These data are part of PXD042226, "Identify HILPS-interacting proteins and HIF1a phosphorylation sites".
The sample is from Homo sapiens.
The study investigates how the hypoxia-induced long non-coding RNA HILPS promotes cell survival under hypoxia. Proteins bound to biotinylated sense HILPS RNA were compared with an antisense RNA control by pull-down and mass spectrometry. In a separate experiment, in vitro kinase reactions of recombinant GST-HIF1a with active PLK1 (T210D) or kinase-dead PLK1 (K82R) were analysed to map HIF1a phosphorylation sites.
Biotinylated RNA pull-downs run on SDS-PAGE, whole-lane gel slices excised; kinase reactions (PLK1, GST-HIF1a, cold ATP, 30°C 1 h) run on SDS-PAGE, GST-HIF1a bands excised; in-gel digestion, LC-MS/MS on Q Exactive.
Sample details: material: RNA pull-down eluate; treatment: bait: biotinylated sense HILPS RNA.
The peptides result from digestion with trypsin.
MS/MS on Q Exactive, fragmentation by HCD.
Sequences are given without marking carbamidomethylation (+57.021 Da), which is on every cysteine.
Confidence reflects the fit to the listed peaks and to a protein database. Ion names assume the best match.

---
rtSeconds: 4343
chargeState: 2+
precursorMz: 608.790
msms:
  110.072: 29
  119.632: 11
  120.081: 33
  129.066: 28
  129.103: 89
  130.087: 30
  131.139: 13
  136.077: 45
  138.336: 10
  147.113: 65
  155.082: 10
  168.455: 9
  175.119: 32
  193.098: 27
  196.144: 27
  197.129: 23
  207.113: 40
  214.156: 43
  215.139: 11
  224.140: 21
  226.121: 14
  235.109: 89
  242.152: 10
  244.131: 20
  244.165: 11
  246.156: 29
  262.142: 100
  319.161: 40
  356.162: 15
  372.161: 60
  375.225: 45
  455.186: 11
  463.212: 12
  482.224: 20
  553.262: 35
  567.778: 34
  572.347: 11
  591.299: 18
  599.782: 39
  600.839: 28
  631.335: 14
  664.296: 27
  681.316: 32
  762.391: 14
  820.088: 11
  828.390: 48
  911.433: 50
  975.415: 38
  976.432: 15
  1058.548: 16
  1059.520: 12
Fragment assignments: 147.113 = y(1) | 262.142 = y(2) | 319.161 = y(3) | 482.224 = y(4) | 553.262 = y(5) | 681.316 = y(6) | 828.390 = y(7) | 975.415 = y(8) | 242.152 = b(2) | 129.103 = y(1)-H2O | 130.087 = y(1)-NH3 | 244.131 = y(2)-H2O | 664.296 = y(6)-NH3 | 224.140 = b(2)-H2O | 372.161 = b(3)-NH3 | 214.156 = a(2) | 599.782 = parent-H2O 2+ | 207.113 = int AY-CO | 235.109 = int AY | 120.081 = immonium F | 136.077 = immonium Y
Match: QIM[Oxidation]FQAYGDK (high, 99%)
Modified residues: oxidation on M3 | Theoretical neutral mass: 1215.5594 Da | Bond coverage: 8 of 9 | Protein match: Acetyl-CoA carboxylase 1 (ACACA, Q13085) | Residues: 1555-1564 | Species: Homo sapiens | Precursor neutral mass: 1215.565 Da | Order taken from the database: Q1-I2